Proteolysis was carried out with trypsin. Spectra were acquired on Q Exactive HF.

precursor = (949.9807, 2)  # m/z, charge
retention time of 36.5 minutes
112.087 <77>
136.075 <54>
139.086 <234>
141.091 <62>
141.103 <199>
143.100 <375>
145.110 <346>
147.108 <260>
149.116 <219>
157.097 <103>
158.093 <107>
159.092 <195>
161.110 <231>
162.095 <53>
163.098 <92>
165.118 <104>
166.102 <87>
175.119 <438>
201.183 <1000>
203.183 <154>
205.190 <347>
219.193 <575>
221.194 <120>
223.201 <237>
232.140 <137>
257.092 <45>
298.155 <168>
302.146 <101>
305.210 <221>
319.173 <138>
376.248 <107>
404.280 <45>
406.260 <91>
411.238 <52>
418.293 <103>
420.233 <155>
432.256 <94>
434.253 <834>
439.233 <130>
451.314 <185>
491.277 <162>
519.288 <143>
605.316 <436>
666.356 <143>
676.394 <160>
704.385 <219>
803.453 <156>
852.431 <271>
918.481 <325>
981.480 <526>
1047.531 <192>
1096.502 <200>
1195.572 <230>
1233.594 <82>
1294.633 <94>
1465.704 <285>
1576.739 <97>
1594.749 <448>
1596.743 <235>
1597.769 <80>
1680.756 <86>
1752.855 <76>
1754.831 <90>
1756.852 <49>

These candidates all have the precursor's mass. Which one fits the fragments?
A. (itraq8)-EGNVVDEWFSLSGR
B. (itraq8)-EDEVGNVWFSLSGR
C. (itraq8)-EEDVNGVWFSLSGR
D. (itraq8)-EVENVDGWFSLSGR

A, that is, (itraq8)-EGNVVDEWFSLSGR.

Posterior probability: 99%
Annotated peaks: 112.087 (immonium R-NH3), 158.093 (y1-NH3), 159.092 (immonium W), 175.119 (y1), 232.140 (y2), 302.146 (y3-NH3), 305.210 (cleaved tag), 319.173 (y3), 406.260 (a1), 432.256 (y4), 434.253 (b1), 491.277 (b2), 519.288 (y5), 605.316 (b3), 666.356 (y6), 676.394 (a4), 704.385 (b4), 803.453 (b5), 852.431 (y7), 918.481 (b6), 981.480 (y8), 1047.531 (b7), 1096.502 (y9), 1195.572 (y10), 1233.594 (b8), 1294.633 (y11), 1465.704 (y13)